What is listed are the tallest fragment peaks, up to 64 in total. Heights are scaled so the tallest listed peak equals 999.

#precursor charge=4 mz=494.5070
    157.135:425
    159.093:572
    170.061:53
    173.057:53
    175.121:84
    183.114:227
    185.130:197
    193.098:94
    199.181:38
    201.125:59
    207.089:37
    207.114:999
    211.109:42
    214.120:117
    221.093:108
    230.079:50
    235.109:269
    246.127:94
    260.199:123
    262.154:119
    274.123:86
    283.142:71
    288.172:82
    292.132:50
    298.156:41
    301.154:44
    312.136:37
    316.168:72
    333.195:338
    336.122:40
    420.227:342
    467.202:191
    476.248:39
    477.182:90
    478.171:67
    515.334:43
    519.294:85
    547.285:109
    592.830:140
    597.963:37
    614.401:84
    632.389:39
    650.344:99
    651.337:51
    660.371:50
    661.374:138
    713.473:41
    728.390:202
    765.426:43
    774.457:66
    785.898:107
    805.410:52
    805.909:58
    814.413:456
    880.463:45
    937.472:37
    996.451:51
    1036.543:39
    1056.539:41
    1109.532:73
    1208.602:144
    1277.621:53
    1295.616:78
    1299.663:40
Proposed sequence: IAYGDGVDKH[+57.0215]TELVSWK (possible, 45%); or IAYGDGVDK[+57.0215]HTELVSWK (unlikely, 20%); or IAYGDGVDKHTE[+57.0215]LVSWK (unlikely, 5%); or something unlisted (unlikely, 30%)
Peak identities for the first candidate:
157.14	a2+
159.09	W immonium
173.06	int. GD
185.13	b2+
193.10	int. YG-CO
207.11	int. AY-CO
221.09	int. YG
230.08	int. GDG
235.11	int. AY
246.13	int. SW-CO
274.12	int. SW
292.13	int. AYG
316.17	y2-NH3+
333.20	y2+
336.12	int. YGD
420.23	y3+
519.29	y4+
592.83	y9++
632.39	y5+
650.34	y10++
728.39	y12++
785.90	y13++
805.41	y14-H2O++
805.91	y14-H2O++ isotope
814.41	y14++

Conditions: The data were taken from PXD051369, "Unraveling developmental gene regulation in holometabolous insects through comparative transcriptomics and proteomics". The sample is from Bombyx mori. Conditions of this sample: material: whole animal; time: egg, freshly laid (white); stage: egg. The protease here was trypsin. These are HCD spectra acquired on Orbitrap Exploris 480.